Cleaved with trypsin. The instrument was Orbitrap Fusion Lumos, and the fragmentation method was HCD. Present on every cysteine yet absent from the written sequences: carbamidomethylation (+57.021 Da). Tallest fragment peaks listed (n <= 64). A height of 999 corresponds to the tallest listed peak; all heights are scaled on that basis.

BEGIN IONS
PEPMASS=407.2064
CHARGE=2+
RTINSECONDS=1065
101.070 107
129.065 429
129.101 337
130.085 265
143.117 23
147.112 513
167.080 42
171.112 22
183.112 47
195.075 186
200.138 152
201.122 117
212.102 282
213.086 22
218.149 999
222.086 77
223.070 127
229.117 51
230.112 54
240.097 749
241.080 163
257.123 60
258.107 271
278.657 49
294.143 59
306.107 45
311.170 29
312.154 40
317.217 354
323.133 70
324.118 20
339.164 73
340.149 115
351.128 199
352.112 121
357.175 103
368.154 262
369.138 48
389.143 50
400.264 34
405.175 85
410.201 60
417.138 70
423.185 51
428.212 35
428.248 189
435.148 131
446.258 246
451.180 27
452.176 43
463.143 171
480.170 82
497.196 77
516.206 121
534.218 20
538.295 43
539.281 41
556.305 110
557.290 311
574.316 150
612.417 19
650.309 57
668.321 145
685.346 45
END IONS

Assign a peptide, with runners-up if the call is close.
{"(pyro)-QQQEVAK": 0.99}

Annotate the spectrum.
147.112 (y1) | 218.149 (y2) | 317.217 (y3) | 446.258 (y4) | 574.316 (y5) | 240.097 (b2) | 368.154 (b3) | 497.196 (b4) | 129.101 (y1-H2O) | 130.085 (y1-NH3) | 200.138 (y2-H2O) | 201.122 (y2-NH3) | 428.248 (y4-H2O) | 556.305 (y5-H2O) | 557.290 (y5-NH3) | 278.657 (y5-H2O++) | 685.346 (y6-NH3) | 222.086 (b2-H2O) | 223.070 (b2-NH3) | 351.128 (b3-NH3) | 480.170 (b4-NH3) | 212.102 (a2) | 143.117 (int. VA-CO) | 171.112 (int. VA) | 229.117 (int. EV) | 230.112 (int. QE-CO) | 257.123 (int. QQ) | 258.107 (int. QE) | 339.164 (int. QEV-H2O) | 357.175 (int. QEV) | 428.212 (int. QEVA) | 101.070 (imm. Q)

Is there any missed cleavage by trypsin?
No, none.

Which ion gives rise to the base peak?
The peak at m/z 218.149 belongs to y2, i.e. the last 2 residues (AK), charge 1+.

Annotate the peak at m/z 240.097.
The identity of the m/z 240.097 peak is b2: the first 2 residues (QQ), charge 1+.